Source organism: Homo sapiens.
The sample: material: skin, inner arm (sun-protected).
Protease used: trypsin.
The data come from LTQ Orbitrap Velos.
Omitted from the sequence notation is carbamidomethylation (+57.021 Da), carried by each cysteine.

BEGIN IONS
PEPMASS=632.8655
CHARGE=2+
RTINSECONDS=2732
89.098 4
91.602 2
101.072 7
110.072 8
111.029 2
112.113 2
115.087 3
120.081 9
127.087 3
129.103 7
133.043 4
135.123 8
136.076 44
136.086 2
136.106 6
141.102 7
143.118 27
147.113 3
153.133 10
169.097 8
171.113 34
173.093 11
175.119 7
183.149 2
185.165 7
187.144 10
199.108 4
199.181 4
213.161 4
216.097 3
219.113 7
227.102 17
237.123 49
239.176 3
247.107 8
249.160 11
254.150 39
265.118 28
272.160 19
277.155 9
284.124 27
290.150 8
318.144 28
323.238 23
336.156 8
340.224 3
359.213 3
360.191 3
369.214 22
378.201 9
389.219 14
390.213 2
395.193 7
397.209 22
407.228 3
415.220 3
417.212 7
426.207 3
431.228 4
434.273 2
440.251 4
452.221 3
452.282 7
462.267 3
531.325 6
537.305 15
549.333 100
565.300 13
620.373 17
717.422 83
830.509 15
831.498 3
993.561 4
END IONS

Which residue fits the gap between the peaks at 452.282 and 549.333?
Taking the difference yields 97.051, in agreement with proline (P), residue mass 97.053.

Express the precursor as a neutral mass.
1263.716 Da; that is (m/z − 1.00728) times 2.

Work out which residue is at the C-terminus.
Lysine (K)

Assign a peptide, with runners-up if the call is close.
VATYLPAPEGLK(+6) [0.99]

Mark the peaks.
549.33 (y5) | 717.42 (y7) | 237.12 (TY-CO internal) | 136.08 (immonium Y) | 254.15 (b3-H2O) | 171.11 (b2) | 318.14 (ATY-H2O internal) | 265.12 (TY internal) | 284.12 (PEG internal) | 143.12 (a2) | 323.24 (y3) | 397.21 (PEGL internal) | 272.16 (b3) | 620.37 (y6) | 227.10 (PE internal) | 830.51 (y8) | 565.30 (PAPEGL internal) | 249.16 (YL-CO internal) | 173.09 (AT internal) | 153.13 (y1) | 277.16 (YL internal) | 378.20 (TYL internal) | 169.10 (PA internal) | 336.16 (ATY internal) | 135.12 (y1-H2O) | 247.11 (TY-H2O internal) | 452.28 (y4) | 141.10 (PA-CO internal) | 417.21 (b4-H2O) | 395.19 (PAPE internal) | 531.33 (y5-H2O) | 136.11 (y1-NH3) | 199.11 (PE-CO internal) | 993.56 (y9) | 360.19 (TYL-H2O internal) | 359.21 (y7²⁺) | 434.27 (y4-H2O)

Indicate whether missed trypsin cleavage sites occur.
Missed sites: 0.

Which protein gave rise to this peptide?
Tenascin (TNC, P24821), residues 708 to 719.

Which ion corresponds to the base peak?
m/z 549.333, ion y5, the last 5 residues (PEGLK), charge 1+.

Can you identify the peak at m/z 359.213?
What appears at m/z 359.213 is y7²⁺, namely the last 7 residues (PAPEGLK), charge 2+.